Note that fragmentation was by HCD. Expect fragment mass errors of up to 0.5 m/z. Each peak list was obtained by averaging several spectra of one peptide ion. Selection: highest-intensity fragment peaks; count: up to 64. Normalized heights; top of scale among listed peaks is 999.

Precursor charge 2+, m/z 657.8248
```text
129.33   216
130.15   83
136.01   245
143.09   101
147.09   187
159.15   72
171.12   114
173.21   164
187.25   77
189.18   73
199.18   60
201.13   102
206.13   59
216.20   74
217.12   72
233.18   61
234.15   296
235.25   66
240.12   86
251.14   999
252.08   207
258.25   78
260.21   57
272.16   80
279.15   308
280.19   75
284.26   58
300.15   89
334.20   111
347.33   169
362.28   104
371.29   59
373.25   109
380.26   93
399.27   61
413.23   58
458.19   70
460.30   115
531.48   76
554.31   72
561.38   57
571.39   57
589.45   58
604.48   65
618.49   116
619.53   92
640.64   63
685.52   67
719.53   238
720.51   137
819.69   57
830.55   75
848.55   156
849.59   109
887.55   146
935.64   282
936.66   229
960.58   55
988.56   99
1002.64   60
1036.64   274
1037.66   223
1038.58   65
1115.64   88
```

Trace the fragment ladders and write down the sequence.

At charge 2+, a precursor m/z of 657.8248 gives a neutral mass of 1313.635 Da.

In the y series, reading runs from the C-terminus and begins at water plus a proton (19.018):
y1 147.09: +128.07 = K/Q
y2 234.15: +87.06 = S
y3 347.33: +113.18 = L/I
y4 460.30: +112.97 = L/I
y5 531.48: +71.18 = A
y6 618.49: +87.01 = S
y7 719.53: +101.04 = T
y8 848.55: +129.02 = E
y9 935.64: +87.09 = S
y10 1036.64: +101.00 = T
Spacing between the final y ion and MH+: 278.00 = possibly D + Y, or F + M, or M + M(+15.99)

Stepping through the b ions from the N-terminus, beginning from a proton (1.007):
b2 279.15: +278.14 = possibly D + Y, or F + M, or M + M(+15.99)
b3 380.26: +101.11 = T

These steps get as far as (278.14 Da)TSETSALLS(K/Q), leaving the gaps open. Any L could be I.

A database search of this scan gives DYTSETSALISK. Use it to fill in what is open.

Gap 278.14 -> DY (278.090)
The whole peptide comes to 1313.635 Da, against 1313.635 measured.

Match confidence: 99%
Fragment matches: 136.01 Imm-Y | 147.09 y1 | 216.20 y2-H2O | 234.15 y2 | 251.14 a2 | 279.15 b2 | 347.33 y3 | 362.28 b3-H2O | 380.26 b3 | 460.30 y4 | 531.48 y5 | 618.49 y6 | 719.53 y7 | 720.51 y7 13C | 830.55 y8-H2O | 848.55 y8 | 849.59 y8 13C | 935.64 y9 | 1036.64 y10 | 1037.66 y10 13C